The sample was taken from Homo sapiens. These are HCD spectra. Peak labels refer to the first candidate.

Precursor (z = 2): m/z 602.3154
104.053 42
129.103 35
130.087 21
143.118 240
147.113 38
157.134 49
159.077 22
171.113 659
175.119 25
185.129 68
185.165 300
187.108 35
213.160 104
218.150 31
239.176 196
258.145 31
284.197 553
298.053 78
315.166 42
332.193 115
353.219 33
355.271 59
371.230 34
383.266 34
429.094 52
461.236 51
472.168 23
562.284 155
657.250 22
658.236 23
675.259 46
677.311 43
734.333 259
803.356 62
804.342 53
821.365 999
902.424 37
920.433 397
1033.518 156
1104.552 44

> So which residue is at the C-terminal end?
K (lysine).

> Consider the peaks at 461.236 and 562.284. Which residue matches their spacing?
The observed gap, 101.048, agrees with the residue mass of threonine (T), 101.048.

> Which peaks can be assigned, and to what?
m/z 129.103: y1-H2O
m/z 130.087: y1-NH3
m/z 143.118: a2
m/z 147.113: y1
m/z 157.134: int(AL-CO)
m/z 171.113: b2
m/z 185.129: int(AL)
m/z 185.165: int(LV-CO)
m/z 187.108: int(VS)
m/z 213.160: int(LV)
m/z 218.150: y2
m/z 284.197: b3
m/z 315.166: y3-NH3
m/z 332.193: y3
m/z 355.271: a4
m/z 371.230: int(ALVS)
m/z 383.266: b4
m/z 461.236: y4
m/z 562.284: y5
m/z 677.311: y6
m/z 734.333: y7
m/z 803.356: y8-H2O
m/z 804.342: y8-NH3
m/z 821.365: y8
m/z 902.424: y9-H2O
m/z 920.433: y9
m/z 1033.518: y10
m/z 1104.552: y11

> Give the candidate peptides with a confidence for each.
VALVSGDTENAK (very high)

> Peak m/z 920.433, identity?
The ion y9 accounts for m/z 920.433: the last 9 residues (VSGDTENAK), charge 1+.

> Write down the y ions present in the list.
y1, y2, y3, y4, y5, y6, y7, y8, y9, y10 and y11.